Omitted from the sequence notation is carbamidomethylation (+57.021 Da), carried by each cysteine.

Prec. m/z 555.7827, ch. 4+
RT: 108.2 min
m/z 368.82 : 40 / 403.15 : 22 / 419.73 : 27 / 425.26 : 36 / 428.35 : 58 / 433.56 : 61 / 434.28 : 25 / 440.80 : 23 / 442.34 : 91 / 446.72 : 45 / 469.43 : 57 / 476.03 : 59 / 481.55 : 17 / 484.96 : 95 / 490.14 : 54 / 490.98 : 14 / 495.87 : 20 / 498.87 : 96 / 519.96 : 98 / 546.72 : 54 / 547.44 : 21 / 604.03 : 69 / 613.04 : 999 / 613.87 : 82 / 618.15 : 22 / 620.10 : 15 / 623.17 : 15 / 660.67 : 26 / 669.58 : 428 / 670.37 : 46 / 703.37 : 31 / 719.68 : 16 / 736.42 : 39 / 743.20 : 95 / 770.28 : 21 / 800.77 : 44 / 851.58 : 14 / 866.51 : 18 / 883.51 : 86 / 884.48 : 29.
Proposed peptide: LNHQQDFIDATFTALKSDR
Assignment confidence: very likely
Lower-ranked matches: none found
Elemental formula: C97H150N28O32 | Mass error: +2.1 ppm | Backbone bonds with an ion: 4 of 18 | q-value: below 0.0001 | Protein's organism: Staphylococcus aureus
Ions assigned:
mz,ion
519.96,y9 2+
613.04,y11 2+
669.58,y12 2+
743.20,y13 2+
736.42,b6
883.51,b7
442.34,b7 2+
498.87,b8 2+
884.48,b7 13C

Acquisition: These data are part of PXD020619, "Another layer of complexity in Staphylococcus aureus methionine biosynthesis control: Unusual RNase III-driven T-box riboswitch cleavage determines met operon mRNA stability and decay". The sample was obtained from Staphylococcus aureus subsp. aureus str. Newman. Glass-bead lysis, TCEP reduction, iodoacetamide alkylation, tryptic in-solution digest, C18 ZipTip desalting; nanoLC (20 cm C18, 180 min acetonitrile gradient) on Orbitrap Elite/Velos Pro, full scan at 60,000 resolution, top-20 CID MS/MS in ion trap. The proteins underwent trypsin digestion. Acquired with CID fragmentation. Fragment tolerance: 0.5 m/z.